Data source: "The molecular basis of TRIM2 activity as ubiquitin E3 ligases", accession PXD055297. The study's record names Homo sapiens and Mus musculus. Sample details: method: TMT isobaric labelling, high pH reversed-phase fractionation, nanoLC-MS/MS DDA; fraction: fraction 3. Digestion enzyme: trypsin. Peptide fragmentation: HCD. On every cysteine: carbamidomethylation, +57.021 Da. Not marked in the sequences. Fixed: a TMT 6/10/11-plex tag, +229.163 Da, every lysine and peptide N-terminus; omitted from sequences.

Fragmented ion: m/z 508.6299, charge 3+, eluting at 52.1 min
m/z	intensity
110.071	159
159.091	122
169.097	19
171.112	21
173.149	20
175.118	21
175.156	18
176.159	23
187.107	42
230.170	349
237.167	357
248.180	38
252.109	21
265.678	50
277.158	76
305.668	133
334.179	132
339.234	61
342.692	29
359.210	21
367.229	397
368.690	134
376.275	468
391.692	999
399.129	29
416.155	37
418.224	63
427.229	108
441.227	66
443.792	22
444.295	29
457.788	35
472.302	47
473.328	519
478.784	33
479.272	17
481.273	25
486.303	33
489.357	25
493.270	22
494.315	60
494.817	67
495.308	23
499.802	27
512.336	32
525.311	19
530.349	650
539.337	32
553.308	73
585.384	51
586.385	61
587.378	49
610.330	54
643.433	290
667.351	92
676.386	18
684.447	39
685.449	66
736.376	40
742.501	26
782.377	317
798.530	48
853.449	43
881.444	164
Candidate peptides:
1. HWGGN[Deamidated]VLGPK	secure
Modifications: deamidation on N5
Elemental formula: C65[13C]8H112N16[15N]2O17
Bond coverage: 9 of 9
Precursor neutral mass: 1522.868 Da
Order not shown by the fragments: none
Explained peaks: imm(H) (110.071) | imm(W) (159.091) | internal-LG (171.112) | cleaved tag (230.170) | y2++ (237.167) | y3++ (265.678) | b2++ (277.158) | b3++ (305.668) | b4++ (334.179) | a1+ (339.234) | b1+ (367.229) | y1+ (376.275) | b5++ (391.692) | internal-WGGN[Deamidated] (416.155) | b6++ (441.227) | y2+ (473.328) | y3-H2O+ (512.336) | a2+ (525.311) | y3+ (530.349) | b2+ (553.308) | b3+ (610.330) | y4+ (643.433) | b4+ (667.351) | y5+ (742.501) | b5+ (782.377) | a6+ (853.449) | b6+ (881.444)